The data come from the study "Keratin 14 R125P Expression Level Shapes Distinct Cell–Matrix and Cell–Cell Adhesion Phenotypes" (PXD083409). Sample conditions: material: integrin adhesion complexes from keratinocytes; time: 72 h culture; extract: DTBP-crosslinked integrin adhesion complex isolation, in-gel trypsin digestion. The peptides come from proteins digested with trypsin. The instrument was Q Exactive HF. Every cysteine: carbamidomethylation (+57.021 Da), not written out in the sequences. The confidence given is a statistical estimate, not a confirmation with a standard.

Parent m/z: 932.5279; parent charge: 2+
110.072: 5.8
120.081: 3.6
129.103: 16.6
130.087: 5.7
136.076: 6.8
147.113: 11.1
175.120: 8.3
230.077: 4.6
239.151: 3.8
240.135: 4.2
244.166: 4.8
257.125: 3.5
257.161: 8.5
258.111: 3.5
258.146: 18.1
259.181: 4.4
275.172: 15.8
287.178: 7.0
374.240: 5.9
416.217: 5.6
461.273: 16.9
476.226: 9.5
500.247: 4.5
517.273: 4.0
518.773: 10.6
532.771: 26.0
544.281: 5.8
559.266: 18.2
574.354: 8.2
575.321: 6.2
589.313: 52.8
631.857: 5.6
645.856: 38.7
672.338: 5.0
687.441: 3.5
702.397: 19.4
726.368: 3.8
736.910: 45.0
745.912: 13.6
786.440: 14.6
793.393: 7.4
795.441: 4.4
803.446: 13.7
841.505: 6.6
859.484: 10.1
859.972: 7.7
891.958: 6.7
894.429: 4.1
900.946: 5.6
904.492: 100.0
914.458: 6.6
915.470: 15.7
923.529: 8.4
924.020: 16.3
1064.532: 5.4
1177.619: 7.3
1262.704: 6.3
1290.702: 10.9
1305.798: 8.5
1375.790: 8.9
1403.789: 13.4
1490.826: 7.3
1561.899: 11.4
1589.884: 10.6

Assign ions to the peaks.
| m/z | ion |
|---|---|
| 110.07 | H immonium |
| 129.10 | y1-H2O |
| 130.09 | y1-NH3 |
| 147.11 | y1 |
| 257.16 | y2-H2O |
| 258.15 | y2-NH3 |
| 275.17 | y2 |
| 374.24 | y3 |
| 461.27 | y4 |
| 476.23 | b8²⁺ |
| 532.77 | b9²⁺ |
| 559.27 | b4 |
| 574.35 | y5 |
| 589.31 | b10²⁺ |
| 645.86 | b11²⁺ |
| 687.44 | y6 |
| 702.40 | b12²⁺ |
| 736.91 | b13-H2O²⁺ |
| 745.91 | b13²⁺ |
| 786.44 | b14-H2O²⁺ |
| 795.44 | b14²⁺ |
| 859.48 | b15²⁺ |
| 894.43 | b7 |
| 923.53 | precursor-H2O²⁺ |
| 924.02 | precursor-NH3²⁺ |
| 1064.53 | b9 |
| 1177.62 | b10 |
| 1262.70 | a11 |
| 1290.70 | b11 |
| 1305.80 | y12 |
| 1375.79 | a12 |
| 1403.79 | b12 |
| 1490.83 | b13 |
| 1561.90 | a14 |
| 1589.88 | b14 |

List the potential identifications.
CRIEPHTGLLLLSVQK
Probability correct: 99%
Other possibilities: none

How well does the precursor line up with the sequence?
That is an error of +0.6 ppm, since the calculated m/z is 932.5273.